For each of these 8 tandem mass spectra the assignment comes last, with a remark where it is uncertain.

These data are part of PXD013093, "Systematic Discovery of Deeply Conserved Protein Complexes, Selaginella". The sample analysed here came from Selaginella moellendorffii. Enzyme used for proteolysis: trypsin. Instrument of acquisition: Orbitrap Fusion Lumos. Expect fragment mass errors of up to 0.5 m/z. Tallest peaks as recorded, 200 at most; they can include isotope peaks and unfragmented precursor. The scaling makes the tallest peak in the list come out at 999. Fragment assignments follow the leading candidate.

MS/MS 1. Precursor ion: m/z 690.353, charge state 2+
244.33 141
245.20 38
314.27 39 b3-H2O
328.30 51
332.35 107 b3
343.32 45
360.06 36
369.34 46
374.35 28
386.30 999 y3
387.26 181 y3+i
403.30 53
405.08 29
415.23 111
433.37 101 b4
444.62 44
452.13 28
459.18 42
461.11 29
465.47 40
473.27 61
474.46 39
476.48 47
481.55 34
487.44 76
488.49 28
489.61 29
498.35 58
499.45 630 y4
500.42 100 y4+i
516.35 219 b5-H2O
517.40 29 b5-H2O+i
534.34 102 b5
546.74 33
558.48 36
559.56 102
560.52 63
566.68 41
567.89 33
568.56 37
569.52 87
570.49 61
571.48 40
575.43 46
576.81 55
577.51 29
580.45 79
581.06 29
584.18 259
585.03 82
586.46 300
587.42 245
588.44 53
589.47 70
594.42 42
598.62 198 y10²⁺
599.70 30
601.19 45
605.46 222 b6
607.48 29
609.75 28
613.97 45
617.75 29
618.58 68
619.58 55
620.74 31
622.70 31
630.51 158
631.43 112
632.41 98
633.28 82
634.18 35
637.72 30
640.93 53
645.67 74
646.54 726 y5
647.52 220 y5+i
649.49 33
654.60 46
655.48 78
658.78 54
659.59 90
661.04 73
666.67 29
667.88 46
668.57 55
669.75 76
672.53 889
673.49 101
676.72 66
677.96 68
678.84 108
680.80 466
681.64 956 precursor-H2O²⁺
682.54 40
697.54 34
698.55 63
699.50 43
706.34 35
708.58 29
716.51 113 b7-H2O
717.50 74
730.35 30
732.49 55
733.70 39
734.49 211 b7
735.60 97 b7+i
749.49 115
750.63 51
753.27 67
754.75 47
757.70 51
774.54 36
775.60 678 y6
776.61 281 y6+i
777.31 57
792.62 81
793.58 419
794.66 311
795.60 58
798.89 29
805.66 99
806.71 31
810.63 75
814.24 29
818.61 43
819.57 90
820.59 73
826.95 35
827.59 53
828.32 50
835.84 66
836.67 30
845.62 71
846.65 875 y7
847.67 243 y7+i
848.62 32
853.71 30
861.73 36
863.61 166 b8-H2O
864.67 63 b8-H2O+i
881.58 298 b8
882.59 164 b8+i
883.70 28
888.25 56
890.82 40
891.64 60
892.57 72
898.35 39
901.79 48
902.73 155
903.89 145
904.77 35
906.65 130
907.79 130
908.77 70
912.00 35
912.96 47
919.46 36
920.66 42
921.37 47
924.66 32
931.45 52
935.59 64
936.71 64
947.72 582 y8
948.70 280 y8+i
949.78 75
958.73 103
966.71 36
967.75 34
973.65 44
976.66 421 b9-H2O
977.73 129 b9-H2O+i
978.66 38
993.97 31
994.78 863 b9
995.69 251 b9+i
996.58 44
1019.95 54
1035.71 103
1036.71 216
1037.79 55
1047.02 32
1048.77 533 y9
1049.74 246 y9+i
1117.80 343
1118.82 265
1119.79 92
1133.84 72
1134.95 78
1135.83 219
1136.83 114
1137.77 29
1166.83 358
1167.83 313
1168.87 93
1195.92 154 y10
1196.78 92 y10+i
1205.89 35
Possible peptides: {"SPFTTAEFLPNR": "secure, 99%"}

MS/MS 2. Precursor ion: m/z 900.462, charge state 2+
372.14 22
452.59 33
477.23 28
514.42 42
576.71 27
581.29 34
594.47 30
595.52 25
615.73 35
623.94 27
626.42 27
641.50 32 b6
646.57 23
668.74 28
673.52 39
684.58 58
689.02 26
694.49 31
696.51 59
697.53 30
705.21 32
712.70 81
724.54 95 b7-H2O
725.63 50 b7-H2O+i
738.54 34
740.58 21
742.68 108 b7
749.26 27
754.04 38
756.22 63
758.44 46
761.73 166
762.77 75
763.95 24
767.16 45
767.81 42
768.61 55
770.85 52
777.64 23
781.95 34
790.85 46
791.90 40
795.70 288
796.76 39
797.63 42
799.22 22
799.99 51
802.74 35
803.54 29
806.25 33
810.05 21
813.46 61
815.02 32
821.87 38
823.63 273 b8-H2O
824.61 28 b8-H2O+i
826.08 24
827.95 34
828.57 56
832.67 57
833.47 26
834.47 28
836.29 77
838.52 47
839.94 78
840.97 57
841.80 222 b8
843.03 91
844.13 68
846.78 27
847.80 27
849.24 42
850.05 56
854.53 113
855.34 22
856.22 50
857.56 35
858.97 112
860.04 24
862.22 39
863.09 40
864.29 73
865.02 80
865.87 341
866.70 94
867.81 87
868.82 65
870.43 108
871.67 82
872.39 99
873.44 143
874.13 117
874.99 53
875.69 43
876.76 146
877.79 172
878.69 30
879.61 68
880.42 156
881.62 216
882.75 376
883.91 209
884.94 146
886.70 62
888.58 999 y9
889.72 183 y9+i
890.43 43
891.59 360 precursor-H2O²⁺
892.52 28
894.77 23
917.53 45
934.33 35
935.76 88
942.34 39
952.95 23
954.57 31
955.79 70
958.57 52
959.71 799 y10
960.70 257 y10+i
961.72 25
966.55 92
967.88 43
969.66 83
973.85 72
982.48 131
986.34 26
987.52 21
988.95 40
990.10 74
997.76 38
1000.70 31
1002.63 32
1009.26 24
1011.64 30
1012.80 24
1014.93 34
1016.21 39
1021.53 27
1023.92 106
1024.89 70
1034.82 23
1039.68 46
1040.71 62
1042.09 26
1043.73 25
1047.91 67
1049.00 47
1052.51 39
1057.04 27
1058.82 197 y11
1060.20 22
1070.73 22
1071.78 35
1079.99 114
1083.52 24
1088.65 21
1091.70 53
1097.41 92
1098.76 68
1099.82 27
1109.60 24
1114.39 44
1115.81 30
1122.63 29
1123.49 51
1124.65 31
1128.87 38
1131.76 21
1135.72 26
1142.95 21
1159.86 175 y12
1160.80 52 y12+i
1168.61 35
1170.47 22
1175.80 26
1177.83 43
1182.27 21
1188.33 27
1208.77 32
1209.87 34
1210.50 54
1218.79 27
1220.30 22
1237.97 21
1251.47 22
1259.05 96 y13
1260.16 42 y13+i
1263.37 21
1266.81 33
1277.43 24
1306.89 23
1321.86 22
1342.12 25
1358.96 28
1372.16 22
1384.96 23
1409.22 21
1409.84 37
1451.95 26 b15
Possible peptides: {"LEEAVVTVAPGNEAASSR": "probable, 90%"}

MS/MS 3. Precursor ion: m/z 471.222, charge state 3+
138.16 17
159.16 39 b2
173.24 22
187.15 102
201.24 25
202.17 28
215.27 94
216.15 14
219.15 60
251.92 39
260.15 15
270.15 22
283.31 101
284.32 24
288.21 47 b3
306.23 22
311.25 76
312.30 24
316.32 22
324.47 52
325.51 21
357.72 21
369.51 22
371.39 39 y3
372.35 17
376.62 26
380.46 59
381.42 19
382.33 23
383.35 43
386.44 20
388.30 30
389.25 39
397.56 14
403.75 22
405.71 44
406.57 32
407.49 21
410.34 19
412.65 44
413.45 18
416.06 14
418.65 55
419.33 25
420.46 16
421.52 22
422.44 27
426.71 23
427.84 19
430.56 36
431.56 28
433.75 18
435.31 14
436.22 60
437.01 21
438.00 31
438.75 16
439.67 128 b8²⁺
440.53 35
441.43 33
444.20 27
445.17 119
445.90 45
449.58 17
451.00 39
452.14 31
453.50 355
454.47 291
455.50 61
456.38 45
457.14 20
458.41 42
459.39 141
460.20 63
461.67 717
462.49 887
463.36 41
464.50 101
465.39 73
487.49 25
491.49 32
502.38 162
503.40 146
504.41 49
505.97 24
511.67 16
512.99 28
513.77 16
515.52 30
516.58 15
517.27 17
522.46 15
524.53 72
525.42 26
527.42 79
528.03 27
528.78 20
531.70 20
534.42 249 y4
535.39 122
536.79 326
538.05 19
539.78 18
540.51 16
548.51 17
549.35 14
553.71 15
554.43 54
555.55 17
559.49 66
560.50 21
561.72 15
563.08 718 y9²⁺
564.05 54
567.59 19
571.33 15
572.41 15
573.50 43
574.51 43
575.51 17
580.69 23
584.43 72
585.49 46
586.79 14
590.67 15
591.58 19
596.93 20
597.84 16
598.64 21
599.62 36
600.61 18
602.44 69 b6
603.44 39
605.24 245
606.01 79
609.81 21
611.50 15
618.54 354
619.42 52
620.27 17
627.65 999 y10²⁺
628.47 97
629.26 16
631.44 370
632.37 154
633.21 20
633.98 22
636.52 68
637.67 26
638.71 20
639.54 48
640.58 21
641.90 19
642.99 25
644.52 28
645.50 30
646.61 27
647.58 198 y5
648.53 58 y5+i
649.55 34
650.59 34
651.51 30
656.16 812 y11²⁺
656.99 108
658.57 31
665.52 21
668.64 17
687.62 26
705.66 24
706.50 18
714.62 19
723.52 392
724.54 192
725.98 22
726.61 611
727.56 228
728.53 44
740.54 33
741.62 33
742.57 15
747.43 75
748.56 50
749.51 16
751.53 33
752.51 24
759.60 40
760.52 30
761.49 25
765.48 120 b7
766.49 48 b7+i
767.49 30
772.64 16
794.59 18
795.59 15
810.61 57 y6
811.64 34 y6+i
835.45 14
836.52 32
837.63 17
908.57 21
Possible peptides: {"TGEGEQYIYHSK": "secure, 99%"}

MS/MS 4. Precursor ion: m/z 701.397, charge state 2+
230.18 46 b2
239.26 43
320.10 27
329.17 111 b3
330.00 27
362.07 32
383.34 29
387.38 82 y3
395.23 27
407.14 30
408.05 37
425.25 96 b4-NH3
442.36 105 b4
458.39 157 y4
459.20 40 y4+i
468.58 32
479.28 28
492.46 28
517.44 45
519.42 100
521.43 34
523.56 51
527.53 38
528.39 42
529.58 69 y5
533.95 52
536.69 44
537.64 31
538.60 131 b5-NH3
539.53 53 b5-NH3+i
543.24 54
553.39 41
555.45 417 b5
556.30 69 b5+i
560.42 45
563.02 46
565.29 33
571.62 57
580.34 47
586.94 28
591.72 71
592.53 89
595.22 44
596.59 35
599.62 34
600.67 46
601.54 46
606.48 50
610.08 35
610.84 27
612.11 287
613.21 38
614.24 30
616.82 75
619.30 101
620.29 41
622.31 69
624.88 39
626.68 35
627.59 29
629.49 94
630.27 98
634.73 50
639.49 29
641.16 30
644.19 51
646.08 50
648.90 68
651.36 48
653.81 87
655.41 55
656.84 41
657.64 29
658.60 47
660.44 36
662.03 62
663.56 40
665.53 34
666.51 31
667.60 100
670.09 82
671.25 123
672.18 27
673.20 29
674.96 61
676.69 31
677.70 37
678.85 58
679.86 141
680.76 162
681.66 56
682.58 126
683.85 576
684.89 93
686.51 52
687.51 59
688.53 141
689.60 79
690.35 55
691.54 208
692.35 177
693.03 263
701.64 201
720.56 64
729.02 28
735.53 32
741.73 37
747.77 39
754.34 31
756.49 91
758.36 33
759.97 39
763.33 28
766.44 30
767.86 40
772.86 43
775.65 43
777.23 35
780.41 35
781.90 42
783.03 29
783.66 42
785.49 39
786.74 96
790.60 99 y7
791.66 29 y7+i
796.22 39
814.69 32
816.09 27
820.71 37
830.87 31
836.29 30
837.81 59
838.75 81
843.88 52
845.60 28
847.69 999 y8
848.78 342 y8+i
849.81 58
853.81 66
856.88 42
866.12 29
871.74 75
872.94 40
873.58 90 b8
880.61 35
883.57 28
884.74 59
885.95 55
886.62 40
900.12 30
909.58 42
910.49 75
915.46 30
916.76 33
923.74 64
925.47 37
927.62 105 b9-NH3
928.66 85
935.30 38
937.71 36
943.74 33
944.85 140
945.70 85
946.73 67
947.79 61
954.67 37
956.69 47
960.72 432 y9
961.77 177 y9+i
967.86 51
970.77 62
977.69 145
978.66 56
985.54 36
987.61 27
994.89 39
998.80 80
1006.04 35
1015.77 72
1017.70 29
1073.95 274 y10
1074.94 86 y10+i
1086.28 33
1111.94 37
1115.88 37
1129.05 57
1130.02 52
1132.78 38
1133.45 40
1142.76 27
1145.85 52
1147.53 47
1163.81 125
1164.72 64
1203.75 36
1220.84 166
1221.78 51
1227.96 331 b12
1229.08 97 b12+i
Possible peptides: {"DNVLLGNFAALVR": "secure, 99%"}

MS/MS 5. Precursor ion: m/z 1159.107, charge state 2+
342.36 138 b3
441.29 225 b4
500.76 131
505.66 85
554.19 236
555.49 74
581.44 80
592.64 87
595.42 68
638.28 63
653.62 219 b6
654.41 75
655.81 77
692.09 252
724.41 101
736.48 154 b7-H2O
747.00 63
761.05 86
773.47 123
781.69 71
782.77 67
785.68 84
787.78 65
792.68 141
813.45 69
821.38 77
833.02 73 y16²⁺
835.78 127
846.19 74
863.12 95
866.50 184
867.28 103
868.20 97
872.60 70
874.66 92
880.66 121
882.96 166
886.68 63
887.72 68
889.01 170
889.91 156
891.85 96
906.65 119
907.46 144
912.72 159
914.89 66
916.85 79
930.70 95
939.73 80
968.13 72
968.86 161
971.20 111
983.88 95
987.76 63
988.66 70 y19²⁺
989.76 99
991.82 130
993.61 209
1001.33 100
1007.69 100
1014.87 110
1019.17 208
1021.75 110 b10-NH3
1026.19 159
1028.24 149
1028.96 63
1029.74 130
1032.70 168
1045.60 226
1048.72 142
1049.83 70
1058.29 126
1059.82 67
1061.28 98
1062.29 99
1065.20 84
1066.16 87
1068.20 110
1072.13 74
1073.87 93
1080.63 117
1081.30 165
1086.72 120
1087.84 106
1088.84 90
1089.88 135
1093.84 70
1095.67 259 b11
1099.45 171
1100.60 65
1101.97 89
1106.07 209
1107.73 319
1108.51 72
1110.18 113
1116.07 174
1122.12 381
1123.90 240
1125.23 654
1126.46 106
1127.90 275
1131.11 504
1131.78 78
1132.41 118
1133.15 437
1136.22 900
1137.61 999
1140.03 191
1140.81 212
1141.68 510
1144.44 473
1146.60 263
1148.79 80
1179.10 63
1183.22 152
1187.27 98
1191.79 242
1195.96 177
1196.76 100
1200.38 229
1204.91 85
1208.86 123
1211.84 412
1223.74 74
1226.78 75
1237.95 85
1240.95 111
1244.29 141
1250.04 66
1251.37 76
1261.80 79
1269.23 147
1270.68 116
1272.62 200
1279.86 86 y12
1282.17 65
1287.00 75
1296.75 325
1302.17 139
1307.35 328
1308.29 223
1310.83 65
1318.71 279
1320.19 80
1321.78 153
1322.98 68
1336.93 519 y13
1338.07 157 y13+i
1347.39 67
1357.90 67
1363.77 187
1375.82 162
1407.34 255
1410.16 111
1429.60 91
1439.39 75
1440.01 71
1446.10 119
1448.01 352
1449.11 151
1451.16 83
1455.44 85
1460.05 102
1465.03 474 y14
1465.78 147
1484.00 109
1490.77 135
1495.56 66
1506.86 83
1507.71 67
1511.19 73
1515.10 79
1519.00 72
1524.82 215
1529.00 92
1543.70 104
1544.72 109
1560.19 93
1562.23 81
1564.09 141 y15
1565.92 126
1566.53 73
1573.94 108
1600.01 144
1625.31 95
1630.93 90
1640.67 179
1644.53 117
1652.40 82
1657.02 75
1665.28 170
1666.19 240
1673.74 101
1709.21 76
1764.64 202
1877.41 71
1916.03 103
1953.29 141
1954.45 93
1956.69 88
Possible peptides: {"[Acetyl]-ADIVLVTVQGGGHFNTGMLFAK": "probable, 90%"}

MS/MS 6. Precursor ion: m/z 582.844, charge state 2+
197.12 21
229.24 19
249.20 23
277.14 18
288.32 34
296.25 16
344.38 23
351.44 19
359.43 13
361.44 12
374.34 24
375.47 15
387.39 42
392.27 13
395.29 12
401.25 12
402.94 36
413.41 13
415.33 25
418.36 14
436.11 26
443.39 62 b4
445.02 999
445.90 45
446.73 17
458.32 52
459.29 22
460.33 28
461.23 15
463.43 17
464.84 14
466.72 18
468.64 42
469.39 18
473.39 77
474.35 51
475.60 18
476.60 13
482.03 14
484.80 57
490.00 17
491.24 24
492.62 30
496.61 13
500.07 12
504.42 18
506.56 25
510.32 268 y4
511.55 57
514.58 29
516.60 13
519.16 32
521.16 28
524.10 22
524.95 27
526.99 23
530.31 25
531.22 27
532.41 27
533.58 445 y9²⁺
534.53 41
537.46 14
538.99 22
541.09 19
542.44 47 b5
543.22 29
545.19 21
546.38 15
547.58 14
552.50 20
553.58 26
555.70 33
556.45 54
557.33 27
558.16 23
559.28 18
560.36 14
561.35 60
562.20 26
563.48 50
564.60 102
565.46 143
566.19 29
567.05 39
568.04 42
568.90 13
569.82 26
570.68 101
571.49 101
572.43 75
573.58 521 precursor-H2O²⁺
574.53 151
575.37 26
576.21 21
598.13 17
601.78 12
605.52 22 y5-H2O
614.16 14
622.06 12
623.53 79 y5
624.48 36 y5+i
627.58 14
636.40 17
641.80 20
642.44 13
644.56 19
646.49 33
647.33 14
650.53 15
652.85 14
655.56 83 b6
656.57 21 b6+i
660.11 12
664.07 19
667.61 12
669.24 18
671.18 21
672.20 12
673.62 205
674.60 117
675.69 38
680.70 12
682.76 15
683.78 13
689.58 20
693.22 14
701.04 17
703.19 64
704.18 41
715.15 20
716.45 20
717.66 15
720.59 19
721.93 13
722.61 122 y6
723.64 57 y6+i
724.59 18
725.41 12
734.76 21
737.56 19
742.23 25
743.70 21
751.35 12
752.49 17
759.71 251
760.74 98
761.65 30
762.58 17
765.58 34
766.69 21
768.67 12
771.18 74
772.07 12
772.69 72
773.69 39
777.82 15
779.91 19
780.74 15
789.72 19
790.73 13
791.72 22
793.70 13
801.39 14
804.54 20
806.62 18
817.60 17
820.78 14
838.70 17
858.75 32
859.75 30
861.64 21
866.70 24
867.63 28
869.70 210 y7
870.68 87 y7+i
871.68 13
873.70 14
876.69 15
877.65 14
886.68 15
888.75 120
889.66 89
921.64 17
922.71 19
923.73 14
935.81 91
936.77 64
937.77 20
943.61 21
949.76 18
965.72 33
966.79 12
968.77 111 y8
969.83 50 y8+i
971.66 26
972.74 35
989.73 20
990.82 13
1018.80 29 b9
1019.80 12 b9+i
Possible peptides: {"VPVFVIPHEK": "secure, 99%"}

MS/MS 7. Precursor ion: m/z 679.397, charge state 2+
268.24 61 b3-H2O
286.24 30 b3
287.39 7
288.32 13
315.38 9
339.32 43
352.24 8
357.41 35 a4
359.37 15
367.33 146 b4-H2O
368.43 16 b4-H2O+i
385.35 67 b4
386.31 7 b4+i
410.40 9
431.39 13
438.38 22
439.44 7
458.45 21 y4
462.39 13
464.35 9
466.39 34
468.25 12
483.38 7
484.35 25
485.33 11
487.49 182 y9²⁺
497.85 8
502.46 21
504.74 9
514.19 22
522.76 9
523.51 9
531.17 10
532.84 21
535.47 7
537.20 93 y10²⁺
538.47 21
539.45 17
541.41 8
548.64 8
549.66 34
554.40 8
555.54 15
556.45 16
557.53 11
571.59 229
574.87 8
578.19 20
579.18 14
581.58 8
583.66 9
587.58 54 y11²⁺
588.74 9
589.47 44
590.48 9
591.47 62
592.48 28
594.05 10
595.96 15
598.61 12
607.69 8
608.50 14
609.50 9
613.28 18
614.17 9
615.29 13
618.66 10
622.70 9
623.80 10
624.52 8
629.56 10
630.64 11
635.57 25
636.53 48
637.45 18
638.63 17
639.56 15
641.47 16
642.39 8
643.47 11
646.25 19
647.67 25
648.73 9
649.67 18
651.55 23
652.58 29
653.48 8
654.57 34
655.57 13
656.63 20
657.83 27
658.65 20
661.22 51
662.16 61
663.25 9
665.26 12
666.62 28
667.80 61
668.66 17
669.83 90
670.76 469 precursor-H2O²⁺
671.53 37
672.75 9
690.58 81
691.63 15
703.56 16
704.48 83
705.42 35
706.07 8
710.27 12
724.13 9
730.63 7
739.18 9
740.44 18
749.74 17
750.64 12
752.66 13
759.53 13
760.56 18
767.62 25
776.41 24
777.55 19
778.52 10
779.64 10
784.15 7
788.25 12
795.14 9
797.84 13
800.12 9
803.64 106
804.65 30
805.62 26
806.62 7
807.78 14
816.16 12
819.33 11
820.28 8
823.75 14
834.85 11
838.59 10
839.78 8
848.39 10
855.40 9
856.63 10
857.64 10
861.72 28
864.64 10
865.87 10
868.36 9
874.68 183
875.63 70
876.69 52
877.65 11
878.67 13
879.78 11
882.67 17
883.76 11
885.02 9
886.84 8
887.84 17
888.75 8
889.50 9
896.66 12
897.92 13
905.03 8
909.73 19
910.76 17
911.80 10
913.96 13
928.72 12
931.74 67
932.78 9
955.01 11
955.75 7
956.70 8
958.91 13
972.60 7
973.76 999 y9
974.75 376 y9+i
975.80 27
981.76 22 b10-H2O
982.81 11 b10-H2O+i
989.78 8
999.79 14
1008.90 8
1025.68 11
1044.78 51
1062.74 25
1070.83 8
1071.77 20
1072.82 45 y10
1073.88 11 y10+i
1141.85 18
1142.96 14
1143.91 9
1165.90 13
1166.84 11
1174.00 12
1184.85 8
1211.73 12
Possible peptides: {"LATVPAM[Oxidation]TVVALR": "secure, 98%"}

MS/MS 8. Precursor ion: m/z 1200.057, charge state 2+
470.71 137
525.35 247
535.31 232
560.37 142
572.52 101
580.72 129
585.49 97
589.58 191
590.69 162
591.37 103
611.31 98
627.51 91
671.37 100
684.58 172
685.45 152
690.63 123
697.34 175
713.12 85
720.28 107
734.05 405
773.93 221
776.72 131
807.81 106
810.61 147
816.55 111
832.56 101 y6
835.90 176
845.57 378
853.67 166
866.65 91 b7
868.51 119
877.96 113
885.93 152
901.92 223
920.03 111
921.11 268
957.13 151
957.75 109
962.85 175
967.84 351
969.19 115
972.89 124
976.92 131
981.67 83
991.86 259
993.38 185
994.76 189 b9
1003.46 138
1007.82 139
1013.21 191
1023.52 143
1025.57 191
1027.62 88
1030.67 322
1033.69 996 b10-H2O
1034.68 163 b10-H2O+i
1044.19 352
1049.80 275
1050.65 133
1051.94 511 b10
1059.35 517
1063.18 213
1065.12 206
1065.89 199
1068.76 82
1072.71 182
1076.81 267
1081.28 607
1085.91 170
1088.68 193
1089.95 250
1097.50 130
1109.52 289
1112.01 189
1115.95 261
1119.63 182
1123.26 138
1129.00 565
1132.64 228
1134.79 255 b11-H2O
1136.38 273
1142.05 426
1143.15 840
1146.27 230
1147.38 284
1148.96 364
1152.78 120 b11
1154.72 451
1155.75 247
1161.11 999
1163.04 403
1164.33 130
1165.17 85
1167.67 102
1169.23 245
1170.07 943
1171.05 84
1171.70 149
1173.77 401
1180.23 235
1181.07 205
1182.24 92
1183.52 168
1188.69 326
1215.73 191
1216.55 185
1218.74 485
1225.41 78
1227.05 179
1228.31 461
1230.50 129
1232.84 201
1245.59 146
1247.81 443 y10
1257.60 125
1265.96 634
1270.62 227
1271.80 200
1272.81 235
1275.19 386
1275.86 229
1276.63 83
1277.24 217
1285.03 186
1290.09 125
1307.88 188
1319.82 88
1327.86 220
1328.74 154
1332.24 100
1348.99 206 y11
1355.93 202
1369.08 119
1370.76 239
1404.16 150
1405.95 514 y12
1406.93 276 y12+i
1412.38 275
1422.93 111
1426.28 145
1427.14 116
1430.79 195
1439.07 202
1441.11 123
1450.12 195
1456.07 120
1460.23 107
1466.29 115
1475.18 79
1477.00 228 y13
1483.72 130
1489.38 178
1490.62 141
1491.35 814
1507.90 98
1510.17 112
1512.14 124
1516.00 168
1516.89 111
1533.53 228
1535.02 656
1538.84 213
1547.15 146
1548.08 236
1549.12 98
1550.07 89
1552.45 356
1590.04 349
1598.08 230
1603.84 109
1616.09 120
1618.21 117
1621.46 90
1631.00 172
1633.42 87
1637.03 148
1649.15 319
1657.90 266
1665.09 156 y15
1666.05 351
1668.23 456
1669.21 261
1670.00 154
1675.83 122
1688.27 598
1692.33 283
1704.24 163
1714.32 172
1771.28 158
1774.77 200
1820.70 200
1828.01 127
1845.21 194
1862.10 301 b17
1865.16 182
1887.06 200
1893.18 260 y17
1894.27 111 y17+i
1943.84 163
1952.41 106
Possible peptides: {"M[Oxidation]VLFDIMGAGTTNAEFFSFER": "favoured, 65%", "MVLFDIM[Oxidation]GAGTTNAEFFSFER": "outside chance, 20%"}
Too few site-determining ions to place the modification firmly.